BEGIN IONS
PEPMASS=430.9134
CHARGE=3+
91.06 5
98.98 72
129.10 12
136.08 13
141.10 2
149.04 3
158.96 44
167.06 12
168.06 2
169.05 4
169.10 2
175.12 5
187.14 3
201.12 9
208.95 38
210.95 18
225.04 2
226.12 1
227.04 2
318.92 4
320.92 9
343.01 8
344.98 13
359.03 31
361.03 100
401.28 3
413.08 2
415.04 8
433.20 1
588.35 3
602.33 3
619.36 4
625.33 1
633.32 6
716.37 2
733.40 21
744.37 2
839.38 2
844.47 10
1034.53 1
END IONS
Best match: KKPWPDKYTK
Confidence: unlikely
Precursor neutral mass: 1289.718 Da
Assignments: [(733.40, "y(6)-H2O"), (136.08, "imm. Y"), (129.10, "b(2)^2+"), (1034.53, "y(8)")]

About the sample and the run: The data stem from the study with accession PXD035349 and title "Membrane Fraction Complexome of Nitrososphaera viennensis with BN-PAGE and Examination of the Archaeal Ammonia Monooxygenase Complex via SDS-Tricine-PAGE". The sample is from Nitrososphaera viennensis EN76. Experimental condition: strain: EN76; material: membrane fraction; medium: freshwater medium with ammonium chloride and pyruvate; setting: continuous bioreactor culture; extract: n-dodecyl-beta-D-maltoside solubilised membrane proteins, gel bands. Proteins were digested with trypsin. Measured on Q Exactive HF. Fragment peaks have been charge-reduced to 1+ wherever their charge could be determined.